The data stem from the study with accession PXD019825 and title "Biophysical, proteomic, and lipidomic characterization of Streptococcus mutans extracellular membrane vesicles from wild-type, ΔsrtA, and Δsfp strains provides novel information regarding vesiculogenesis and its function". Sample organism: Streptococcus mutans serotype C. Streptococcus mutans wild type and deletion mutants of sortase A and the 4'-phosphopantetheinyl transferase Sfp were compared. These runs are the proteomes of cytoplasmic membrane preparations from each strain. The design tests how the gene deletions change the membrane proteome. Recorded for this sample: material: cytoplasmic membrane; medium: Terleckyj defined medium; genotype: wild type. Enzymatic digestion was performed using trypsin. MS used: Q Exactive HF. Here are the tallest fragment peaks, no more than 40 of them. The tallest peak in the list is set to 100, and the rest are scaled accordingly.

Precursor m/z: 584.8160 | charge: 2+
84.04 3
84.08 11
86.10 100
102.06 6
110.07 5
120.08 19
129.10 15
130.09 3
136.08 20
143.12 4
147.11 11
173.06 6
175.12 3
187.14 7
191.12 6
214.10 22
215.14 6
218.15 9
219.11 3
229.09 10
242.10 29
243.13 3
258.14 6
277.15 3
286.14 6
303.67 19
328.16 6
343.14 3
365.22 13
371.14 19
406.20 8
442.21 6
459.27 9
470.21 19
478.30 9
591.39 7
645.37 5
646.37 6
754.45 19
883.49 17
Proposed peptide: DGLEYLLFAK
Confidence: 0.99
Competing matches: none
PTMs: none
Elemental formula: C56H85N11O16
Theoretical neutral mass: 1167.6176 Da
Precursor mass error: -0.1 ppm
Intensity explained: 64%
Bond coverage: 8 of 9
Protein: Transporter substrate-binding domain-containing protein (IGS65_005615, A0AAX1JZT6)
Precursor neutral mass: 1167.617 Da
Peak identities:
84.04	imm(E-H2O)
84.08	imm(K-NH3)
86.10	imm(L/I)
102.06	imm(E)
120.08	imm(F)
129.10	y(1)-H2O
130.09	y(1)-NH3
136.08	imm(Y)
147.11	y(1)
173.06	b(2)
191.12	internal-FA-CO
215.14	internal-LE-CO
218.15	y(2)
219.11	internal-FA
243.13	internal-LE
258.14	a(3)
277.15	internal-YL
286.14	b(3)
365.22	y(3)
406.20	internal-LEY
478.30	y(4)
591.39	y(5)
754.45	y(6)
883.49	y(7)